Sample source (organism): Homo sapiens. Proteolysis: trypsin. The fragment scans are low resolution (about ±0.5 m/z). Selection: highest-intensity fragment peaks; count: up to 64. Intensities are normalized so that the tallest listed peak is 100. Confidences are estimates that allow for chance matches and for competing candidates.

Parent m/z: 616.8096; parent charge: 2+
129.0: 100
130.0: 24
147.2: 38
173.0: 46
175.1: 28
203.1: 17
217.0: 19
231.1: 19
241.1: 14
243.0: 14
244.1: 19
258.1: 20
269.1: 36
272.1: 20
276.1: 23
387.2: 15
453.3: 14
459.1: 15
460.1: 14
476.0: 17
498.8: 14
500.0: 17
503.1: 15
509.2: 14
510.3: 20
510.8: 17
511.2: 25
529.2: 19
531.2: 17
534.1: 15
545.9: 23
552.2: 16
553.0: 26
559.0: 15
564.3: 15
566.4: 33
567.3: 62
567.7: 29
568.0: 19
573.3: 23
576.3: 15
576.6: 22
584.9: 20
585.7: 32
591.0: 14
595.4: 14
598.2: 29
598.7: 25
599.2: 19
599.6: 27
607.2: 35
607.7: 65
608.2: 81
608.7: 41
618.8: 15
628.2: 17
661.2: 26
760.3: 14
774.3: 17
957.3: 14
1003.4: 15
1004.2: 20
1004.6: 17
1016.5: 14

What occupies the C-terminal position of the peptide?
K, that is, lysine.

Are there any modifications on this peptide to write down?
No reportable modification.

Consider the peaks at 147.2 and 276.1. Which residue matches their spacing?
The interval measures 128.9 and matches glutamate (E), residue mass 129.0.

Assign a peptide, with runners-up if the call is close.
#1 TDQNLGKAEEK [99%]

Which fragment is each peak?
129.0 = y1-H2O | 147.2 = y1 | 217.0 = b2 | 258.1 = y2-H2O | 276.1 = y2 | 387.2 = y3-H2O | 459.1 = b4 | 476.0 = y4 | 566.4 = y10^2+ | 608.2 = parent-H2O^2+ | 661.2 = y6 | 774.3 = y7 | 957.3 = b9 | 1016.5 = y9